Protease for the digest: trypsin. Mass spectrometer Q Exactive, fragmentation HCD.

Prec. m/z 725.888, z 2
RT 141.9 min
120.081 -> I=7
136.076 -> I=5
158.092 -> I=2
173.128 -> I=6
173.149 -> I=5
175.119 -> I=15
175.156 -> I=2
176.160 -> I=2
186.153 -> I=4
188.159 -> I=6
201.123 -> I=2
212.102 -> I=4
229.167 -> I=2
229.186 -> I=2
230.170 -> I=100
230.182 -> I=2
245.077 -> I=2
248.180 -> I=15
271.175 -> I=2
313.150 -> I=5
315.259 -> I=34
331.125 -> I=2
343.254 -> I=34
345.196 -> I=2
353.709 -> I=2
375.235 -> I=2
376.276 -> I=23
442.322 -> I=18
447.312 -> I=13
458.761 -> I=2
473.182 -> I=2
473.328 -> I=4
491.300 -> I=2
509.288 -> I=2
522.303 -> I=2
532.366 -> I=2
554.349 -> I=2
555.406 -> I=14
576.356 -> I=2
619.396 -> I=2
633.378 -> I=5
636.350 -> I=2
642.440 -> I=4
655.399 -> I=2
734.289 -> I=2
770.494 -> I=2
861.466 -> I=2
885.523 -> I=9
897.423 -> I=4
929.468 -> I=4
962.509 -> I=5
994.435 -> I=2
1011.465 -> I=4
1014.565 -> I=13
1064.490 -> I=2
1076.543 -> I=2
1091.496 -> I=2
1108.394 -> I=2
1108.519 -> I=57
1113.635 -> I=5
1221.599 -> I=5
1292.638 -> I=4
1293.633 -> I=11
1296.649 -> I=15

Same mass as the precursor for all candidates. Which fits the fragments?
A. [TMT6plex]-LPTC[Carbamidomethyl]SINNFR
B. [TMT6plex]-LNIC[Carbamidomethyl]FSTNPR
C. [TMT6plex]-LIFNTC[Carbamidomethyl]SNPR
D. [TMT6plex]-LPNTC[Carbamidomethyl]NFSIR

Option D. Per candidate, the matched b and y ions number 4 for A, 3 for B, 3 for C and 12 for D.

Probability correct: 99%
Ion assignments:
120.081: F immonium
158.092: y1-NH3+
175.119: y1+
230.170: cleaved tag
271.175: y2-NH3+
313.150: int(PNT)
315.259: a1+
343.254: b1+
375.235: y3+
473.182: int(PNTC[Carbamidomethyl])
522.303: y4+
554.349: b3+
636.350: y5+
655.399: b4+
734.289: int(PNTC[Carbamidomethyl]NF)
897.423: y7+
929.468: b6+
994.435: y8-NH3+
1011.465: y8+
1076.543: b7+
1091.496: y9-NH3+
1108.519: y9+
Probable co-eluting peptide: [TMT6plex]-IVISQDEVVTNNGEAK[TMT6plex]/3 at m/z 725.41, with y1+ 376.276, b2+ 442.322, y2+ 447.312, b3+ 555.406, y3+ 576.356, y4+ 633.378, b4+ 642.440, b5+ 770.494, y6+ 861.466, b6+ 885.523, y7+ 962.509, b7+ 1014.565, b8+ 1113.635